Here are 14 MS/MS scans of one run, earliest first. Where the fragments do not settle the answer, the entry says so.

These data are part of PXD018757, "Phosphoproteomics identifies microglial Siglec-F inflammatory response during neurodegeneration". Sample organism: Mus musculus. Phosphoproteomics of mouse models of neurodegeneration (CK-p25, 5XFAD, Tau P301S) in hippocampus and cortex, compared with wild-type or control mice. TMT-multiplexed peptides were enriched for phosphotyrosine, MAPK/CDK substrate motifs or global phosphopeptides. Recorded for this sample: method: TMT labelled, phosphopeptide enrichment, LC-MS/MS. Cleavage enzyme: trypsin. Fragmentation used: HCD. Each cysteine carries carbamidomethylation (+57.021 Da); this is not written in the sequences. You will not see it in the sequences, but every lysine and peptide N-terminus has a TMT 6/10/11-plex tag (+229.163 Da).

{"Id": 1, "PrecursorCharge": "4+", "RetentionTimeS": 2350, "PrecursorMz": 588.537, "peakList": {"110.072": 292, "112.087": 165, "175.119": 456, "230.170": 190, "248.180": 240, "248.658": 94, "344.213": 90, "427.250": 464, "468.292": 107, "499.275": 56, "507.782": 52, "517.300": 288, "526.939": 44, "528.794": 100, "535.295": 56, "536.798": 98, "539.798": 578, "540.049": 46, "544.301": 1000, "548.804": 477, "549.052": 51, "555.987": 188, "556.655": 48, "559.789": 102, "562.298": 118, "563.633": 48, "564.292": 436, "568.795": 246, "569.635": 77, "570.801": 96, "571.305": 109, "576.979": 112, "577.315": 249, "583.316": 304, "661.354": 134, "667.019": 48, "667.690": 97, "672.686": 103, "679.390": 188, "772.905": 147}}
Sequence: GGT(+79.97)PAGSTRGS(+79.97)PTRPNPPVR (possible, 60%) / GGT(+79.97)PAGS(+79.97)TRGSPTRPNPPVR (unlikely, 15%) / GGT(+79.97)PAGST(+79.97)RGSPTRPNPPVR (unlikely, 10%) / GGT(+79.97)PAGSTRGSPT(+79.97)RPNPPVR (unlikely, 5%)
The peaks do not settle the modification site.
Taxon: Mus musculus | Precursor neutral mass: 2350.119 Da
Marked peaks (top candidate): y1+ 175.119 | y4+ 468.292 | y6+ 679.390 | y9++ 517.300 | b2+ 344.213 | b3-H3PO4+ 427.250 | imm. R-NH3 112.087 | whole tag 230.170

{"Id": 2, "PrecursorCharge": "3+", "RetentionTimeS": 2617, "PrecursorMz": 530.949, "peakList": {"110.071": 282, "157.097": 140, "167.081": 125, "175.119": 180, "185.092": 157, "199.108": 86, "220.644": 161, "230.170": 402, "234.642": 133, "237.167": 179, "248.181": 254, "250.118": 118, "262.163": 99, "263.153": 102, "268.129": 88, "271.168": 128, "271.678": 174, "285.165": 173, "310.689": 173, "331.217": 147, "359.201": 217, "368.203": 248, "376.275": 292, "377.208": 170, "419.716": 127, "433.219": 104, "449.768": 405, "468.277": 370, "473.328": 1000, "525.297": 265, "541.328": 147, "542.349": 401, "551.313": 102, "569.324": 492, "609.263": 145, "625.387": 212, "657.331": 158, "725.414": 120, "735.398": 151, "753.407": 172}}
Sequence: THTPSPTS(+79.97)PK (confident, 98%)
Modified residues: phosphorylation on S8 | Molecular formula: C61[13C]8H114N15[15N]2O23P | Taxon: Mus musculus | Precursor neutral mass: 1589.825 Da
Marked peaks: y1+ 376.275 | y2+ 473.328 | y2++ 237.167 | y5++ 419.716 | b1+ 331.217 | b2+ 468.277 | b2++ 234.642 | b3+ 569.324 | b3++ 285.165 | b5+ 753.407 | b5++ 377.208 | y3-H3PO4+ 542.349 | y3-H3PO4++ 271.678 | b3-H2O+ 551.313 | b5-H2O+ 735.398 | b5-H2O++ 368.203 | a3+ 541.328 | a5+ 725.414 | internal-PS-CO 157.097 | internal-PS-H2O 167.081 | internal-PS 185.092 | internal-TP 199.108 | imm. H 110.071 | whole tag 230.170

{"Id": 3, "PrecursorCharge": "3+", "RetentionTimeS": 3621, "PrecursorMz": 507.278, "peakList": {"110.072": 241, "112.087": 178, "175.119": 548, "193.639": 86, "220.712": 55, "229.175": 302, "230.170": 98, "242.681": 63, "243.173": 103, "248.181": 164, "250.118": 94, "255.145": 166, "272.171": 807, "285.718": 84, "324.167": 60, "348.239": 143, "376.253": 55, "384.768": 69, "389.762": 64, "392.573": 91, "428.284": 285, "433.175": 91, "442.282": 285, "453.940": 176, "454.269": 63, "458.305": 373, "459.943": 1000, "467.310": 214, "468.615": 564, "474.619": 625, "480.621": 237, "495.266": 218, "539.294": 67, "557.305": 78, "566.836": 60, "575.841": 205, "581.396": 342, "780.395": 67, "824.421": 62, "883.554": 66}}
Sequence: RVLPTSPTS(+79.97)PR (probable, 95%)
Modified residues: phosphorylation on S9 | Molecular formula: C60[13C]4H112N18[15N]O21P | Taxon: Mus musculus | Precursor neutral mass: 1518.812 Da
Marked peaks: y1+ 175.119 | y2+ 272.171 | b1++ 193.639 | b2++ 243.173 | b4++ 348.239 | b6+ 883.554 | b6++ 442.282 | y2-NH3+ 255.145 | y5-H3PO4+ 539.294 | y8-H3PO4+ 824.421 | b3-NH3+ 581.396 | b5-H2O++ 389.762 | b9-H3PO4++ 575.841 | precursor-H3PO4+++ 474.619 | imm. R-NH3 112.087 | whole tag 230.170

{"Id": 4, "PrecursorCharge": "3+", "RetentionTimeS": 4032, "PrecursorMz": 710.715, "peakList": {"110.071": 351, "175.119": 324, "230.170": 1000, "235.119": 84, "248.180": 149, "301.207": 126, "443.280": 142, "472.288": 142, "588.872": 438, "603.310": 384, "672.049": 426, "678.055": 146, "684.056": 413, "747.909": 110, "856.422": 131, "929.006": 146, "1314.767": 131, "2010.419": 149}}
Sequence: AAACPSS(+79.97)PHKIPLSR (likely, 75%) / AAACPS(+79.97)SPHKIPLSR (unlikely, 15%)
The peaks do not settle the modification site.
Taxon: Mus musculus | Precursor neutral mass: 2129.123 Da
Marked peaks (top candidate): y1+ 175.119 | y4+ 472.288 | y8++ 588.872 | b1+ 301.207 | b3+ 443.280 | b4+ 603.310 | b7-H3PO4+ 856.422 | precursor-H3PO4+++ 678.055 | internal-PH 235.119 | imm. H 110.071 | whole tag 230.170

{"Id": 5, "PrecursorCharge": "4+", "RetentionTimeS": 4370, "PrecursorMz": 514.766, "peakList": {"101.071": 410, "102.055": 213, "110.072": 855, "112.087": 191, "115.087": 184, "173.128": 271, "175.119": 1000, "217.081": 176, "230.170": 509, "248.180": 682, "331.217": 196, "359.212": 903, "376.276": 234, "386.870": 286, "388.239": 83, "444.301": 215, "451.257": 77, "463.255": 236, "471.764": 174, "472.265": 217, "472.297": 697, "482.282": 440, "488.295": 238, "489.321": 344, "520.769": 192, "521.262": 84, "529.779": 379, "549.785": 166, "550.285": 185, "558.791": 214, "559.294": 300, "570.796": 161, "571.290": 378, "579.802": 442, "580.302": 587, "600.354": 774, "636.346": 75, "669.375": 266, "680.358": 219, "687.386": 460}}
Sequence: EIQSITDESRGS(+79.97)IRR (possible, 50%) / EIQSITDES(+79.97)RGSIRR (possible, 45%)
The peaks do not settle the modification site.
Taxon: Mus musculus | Precursor neutral mass: 2055.035 Da
Marked peaks (top candidate): y1+ 175.119 | y2+ 331.217 | y3+ 444.301 | b1+ 359.212 | b2+ 472.297 | b3+ 600.354 | b4+ 687.386 | y8-H3PO4++ 471.764 | y10-H3PO4++ 579.802 | y11-H3PO4++ 636.346 | b4-H2O+ 669.375 | imm. Q 101.071 | imm. E 102.055 | imm. R-NH3 112.087 | whole tag 230.170 | y10-H3PO4++ M+1 580.302

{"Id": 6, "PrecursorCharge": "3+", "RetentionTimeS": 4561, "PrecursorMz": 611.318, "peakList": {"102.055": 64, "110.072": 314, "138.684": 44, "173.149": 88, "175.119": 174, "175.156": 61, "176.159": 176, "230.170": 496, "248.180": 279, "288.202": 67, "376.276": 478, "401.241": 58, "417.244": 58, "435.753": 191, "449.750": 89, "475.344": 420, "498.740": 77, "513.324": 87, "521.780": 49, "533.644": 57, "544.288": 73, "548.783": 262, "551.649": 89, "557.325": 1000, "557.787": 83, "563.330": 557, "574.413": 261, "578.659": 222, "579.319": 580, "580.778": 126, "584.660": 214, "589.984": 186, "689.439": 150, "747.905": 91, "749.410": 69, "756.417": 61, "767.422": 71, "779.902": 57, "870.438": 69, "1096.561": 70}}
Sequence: SRES(+79.97)LNM(+15.99)DVVK (likely, 65%) / S(+79.97)RESLNM(+15.99)DVVK (unlikely, 30%)
The peaks do not settle the modification site.
Taxon: Mus musculus | Precursor neutral mass: 1830.932 Da
Marked peaks (top candidate): y1+ 376.276 | y2+ 475.344 | y3+ 574.413 | y4+ 689.439 | b6++ 498.740 | b6-H3PO4++ 449.750 | b8-H3PO4++ 580.778 | precursor-H3PO4+++ 578.659 | precursor-CH4SO+++ 589.984 | imm. E 102.055 | whole tag 230.170

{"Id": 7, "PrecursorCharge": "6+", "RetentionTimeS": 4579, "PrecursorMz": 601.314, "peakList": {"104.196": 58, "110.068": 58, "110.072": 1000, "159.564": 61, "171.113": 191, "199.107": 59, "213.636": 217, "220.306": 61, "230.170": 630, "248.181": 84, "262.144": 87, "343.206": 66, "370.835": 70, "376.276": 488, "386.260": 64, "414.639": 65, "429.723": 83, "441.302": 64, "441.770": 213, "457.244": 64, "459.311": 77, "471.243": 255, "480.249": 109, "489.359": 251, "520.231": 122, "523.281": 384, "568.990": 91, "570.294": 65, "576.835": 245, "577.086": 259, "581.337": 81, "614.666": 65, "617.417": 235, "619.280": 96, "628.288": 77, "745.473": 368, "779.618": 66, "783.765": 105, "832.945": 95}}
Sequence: SHS(+79.97)PTHTPTPETKPPTEDELHQQIK (possible, 55%) / S(+79.97)HSPTHTPTPETKPPTEDELHQQIK (unlikely, 30%)
The peaks do not settle the modification site.
Taxon: Mus musculus | Precursor neutral mass: 3601.840 Da
Marked peaks (top candidate): y1+ 376.276 | y2+ 489.359 | y3+ 617.417 | y4+ 745.473 | y5++ 441.770 | b9++ 628.288 | b3-H3PO4+ 523.281 | b3-H3PO4++ 262.144 | b6-H3PO4++ 429.723 | b7-H3PO4++ 480.249 | b7-H2O++ 520.231 | b9-H2O++ 619.280 | internal-PT-CO 171.113 | internal-PT 199.107 | internal-TK-H2O 441.302 | internal-TK 459.311 | imm. H 110.072 | whole tag 230.170

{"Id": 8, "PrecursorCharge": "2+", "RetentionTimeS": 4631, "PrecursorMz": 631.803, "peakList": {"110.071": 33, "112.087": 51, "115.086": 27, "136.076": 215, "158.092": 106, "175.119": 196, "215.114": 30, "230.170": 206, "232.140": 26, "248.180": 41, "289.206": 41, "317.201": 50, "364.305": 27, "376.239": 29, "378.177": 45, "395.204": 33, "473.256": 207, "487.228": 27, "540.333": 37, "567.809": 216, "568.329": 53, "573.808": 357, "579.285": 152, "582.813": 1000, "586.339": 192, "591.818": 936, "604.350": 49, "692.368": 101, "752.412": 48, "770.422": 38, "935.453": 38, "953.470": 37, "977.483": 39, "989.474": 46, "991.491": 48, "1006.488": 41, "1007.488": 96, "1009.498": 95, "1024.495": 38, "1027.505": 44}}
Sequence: SSS(+79.97)LPSYGR (possible, 60%) / SS(+79.97)SLPSYGR (possible, 40%)
The peaks do not settle the modification site.
Taxon: Mus musculus | Precursor neutral mass: 1261.591 Da
Marked peaks (top candidate): y1+ 175.119 | y2+ 232.140 | y3+ 395.204 | y5+ 579.285 | y6+ 692.368 | b1+ 317.201 | y1-NH3+ 158.092 | y2-NH3+ 215.114 | y3-NH3+ 378.177 | b3-H3PO4+ 473.256 | b4-H3PO4+ 586.339 | b6-H3PO4+ 770.422 | a1+ 289.206 | a2+ 376.239 | precursor-H3PO4++ 582.813 | imm. R-NH3 112.087 | imm. Y 136.076 | whole tag 230.170

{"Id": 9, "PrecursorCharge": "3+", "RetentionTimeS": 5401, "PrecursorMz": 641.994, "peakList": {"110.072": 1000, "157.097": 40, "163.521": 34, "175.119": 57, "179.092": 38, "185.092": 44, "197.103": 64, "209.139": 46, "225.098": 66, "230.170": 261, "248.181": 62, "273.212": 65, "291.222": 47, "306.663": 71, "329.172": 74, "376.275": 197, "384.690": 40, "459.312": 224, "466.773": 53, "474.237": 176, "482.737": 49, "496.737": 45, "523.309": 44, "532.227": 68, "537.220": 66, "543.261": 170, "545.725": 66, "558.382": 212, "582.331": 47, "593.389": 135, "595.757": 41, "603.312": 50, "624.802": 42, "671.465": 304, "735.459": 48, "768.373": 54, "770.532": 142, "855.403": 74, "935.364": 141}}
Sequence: EDS(+79.97)PQSHVLVM(+15.99)K (confident, 99%)
Modified residues: phosphorylation on S3 and oxidation on M11 | Molecular formula: C74[13C]8H137N18[15N]2O28PS | Taxon: Mus musculus | Precursor neutral mass: 1922.960 Da
Marked peaks: y1+ 376.275 | y2+ 523.309 | y4+ 735.459 | b2+ 474.237 | b7++ 545.725 | y2-CH4SO+ 459.312 | y3-CH4SO+ 558.382 | y4-CH4SO+ 671.465 | y5-CH4SO+ 770.532 | b3-H3PO4+ 543.261 | b5-H3PO4+ 768.373 | b6-H3PO4+ 855.403 | b6-H2O+ 935.364 | b7-H3PO4++ 496.737 | internal-SH-CO 197.103 | internal-SH 225.098 | imm. H 110.072 | whole tag 230.170

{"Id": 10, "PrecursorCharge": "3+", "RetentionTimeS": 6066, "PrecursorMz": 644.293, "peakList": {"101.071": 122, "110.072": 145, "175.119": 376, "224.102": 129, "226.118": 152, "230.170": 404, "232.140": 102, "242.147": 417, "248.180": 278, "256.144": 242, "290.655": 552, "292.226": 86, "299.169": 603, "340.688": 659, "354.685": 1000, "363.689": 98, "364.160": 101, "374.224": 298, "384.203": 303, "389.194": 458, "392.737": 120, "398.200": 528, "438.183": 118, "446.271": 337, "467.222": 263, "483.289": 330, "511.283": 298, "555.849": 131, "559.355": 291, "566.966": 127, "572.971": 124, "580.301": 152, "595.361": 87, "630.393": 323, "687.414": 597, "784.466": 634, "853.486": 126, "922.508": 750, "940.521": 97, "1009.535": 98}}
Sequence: GSHS(+79.97)QSSS(+79.97)PGALTLGR (probable, 90%)
Modified residues: phosphorylation on S4 and phosphorylation on S8 | Molecular formula: C70[13C]4H126N23[15N]O32P2 | Taxon: Mus musculus | Precursor neutral mass: 1929.857 Da
Marked peaks: y1+ 175.119 | y2+ 232.140 | y4+ 446.271 | y5+ 559.355 | y6+ 630.393 | y7+ 687.414 | y8+ 784.466 | y8++ 392.737 | b2+ 374.224 | b3+ 511.283 | b3++ 256.144 | y9-H3PO4+ 853.486 | y10-H3PO4+ 940.521 | b4-H3PO4+ 580.301 | b4-H3PO4++ 290.655 | b5-H3PO4++ 354.685 | b6-H3PO4++ 398.200 | b6-H2O++ 438.183 | a3+ 483.289 | internal-PGA 226.118 | internal-GAL 242.147 | imm. Q 101.071 | imm. H 110.072 | whole tag 230.170

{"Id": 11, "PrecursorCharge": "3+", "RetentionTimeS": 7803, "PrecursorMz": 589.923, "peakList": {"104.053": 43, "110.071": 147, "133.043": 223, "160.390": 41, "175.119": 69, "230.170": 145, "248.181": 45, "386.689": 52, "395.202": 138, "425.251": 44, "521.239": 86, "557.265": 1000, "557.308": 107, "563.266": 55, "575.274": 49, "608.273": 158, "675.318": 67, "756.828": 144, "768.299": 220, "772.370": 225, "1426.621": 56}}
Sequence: CMSCLPYRES(+79.97)R (confident, 98%)
Modified residues: phosphorylation on S10 | Molecular formula: C66[13C]4H116N20[15N]O24PS3 | Taxon: Mus musculus | Precursor neutral mass: 1766.747 Da
Marked peaks: y1+ 175.119 | b2+ 521.239 | b3+ 608.273 | b4+ 768.299 | b9+ 1426.621 | y6-H3PO4++ 395.202 | y9-H3PO4++ 575.274 | precursor-H3PO4+++ 557.265 | imm. M 104.053 | imm. C(cam) 133.043 | whole tag 230.170

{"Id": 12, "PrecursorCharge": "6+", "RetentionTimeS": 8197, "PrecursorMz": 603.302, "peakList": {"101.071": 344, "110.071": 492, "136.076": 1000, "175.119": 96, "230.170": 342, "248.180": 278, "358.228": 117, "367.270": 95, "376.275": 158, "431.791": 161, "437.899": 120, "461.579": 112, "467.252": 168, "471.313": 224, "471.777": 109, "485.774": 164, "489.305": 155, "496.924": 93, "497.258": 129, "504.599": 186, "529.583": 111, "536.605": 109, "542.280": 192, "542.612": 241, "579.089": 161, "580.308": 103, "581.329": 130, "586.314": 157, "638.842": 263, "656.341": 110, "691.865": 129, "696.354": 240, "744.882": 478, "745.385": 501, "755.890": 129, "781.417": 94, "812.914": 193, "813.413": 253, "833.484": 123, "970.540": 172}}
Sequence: AGIPQHHPPM(+15.99)AQNLQYPDDS(+79.97)DDEKK (probable, 90%)
Modified residues: oxidation on M10 and phosphorylation on S20 | Molecular formula: C145[13C]12H244N38[15N]3O52PS | Taxon: Mus musculus | Precursor neutral mass: 3613.768 Da
Marked peaks: y1+ 376.275 | y2++ 367.270 | y3++ 431.791 | y4++ 489.305 | y9+++ 529.583 | b2+ 358.228 | b3+ 471.313 | b6+ 833.484 | b7+ 970.540 | b7++ 485.774 | b10++ 656.341 | b10+++ 437.899 | b11++ 691.865 | b11+++ 461.579 | b12++ 755.890 | b13++ 812.914 | b13+++ 542.280 | y6-H3PO4++ 581.329 | y7-H3PO4++ 638.842 | y8-H3PO4++ 696.354 | y9-H3PO4++ 744.882 | imm. Q 101.071 | imm. H 110.071 | imm. Y 136.076 | whole tag 230.170 | b13+++ M+1 542.612 | y9-H3PO4++ M+1 745.385 | b13++ M+1 813.413

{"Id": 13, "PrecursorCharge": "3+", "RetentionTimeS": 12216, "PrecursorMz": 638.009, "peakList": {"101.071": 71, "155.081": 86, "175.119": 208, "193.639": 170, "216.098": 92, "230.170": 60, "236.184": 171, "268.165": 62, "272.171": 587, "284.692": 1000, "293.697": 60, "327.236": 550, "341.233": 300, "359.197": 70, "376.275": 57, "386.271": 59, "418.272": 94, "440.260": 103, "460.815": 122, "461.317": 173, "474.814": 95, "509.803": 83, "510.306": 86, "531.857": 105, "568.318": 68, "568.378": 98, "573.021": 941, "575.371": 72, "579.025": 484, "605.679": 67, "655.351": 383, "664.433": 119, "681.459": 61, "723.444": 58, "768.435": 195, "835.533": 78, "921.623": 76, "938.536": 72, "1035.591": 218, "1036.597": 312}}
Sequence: RLS(+79.97)LPGLLSQVS(+79.97)PR (confident, 98%)
Modified residues: phosphorylation on S3 and phosphorylation on S12 | Molecular formula: C75[13C]4H141N22[15N]O27P2 | Taxon: Mus musculus | Precursor neutral mass: 1911.005 Da
Marked peaks: y1+ 175.119 | y2+ 272.171 | b1+ 386.271 | b1++ 193.639 | y4-H3PO4+ 440.260 | y5-H3PO4+ 568.318 | y6-H3PO4+ 655.351 | y7-H3PO4+ 768.435 | y9-H3PO4+ 938.536 | y10-H3PO4+ 1035.591 | b3-H3PO4+ 568.378 | b3-H3PO4++ 284.692 | b4-H3PO4+ 681.459 | b4-H3PO4++ 341.233 | b6-H3PO4+ 835.533 | b6-H3PO4++ 418.272 | b7-H3PO4++ 474.814 | internal-PG 155.081 | internal-SQ 216.098 | internal-LPG 268.165 | imm. Q 101.071 | whole tag 230.170

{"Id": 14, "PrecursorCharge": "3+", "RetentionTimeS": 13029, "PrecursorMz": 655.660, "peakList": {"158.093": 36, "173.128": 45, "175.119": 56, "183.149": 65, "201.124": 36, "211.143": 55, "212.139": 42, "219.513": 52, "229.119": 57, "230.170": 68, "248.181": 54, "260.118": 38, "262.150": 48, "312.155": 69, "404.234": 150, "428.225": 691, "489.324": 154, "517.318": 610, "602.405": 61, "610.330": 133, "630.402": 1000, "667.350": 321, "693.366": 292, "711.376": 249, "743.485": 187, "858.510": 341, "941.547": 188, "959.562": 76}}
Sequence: SSLLLDTVTS(+79.97)IPS(+79.97)SR (possible, 50%) / SSLLLDTVT(+79.97)SIPS(+79.97)SR (unlikely, 35%)
The peaks do not settle the modification site.
Taxon: Mus musculus | Precursor neutral mass: 1963.958 Da
Marked peaks (top candidate): y1+ 175.119 | y2+ 262.150 | b2+ 404.234 | b3+ 517.318 | b4+ 630.402 | b5+ 743.485 | b6+ 858.510 | b7+ 959.562 | y1-NH3+ 158.093 | y4-H3PO4+ 428.225 | b7-H2O+ 941.547 | a3+ 489.324 | a4+ 602.405 | internal-SL-CO 173.128 | internal-IP-CO 183.149 | internal-SL 201.124 | internal-IP 211.143 | internal-LD 229.119 | whole tag 230.170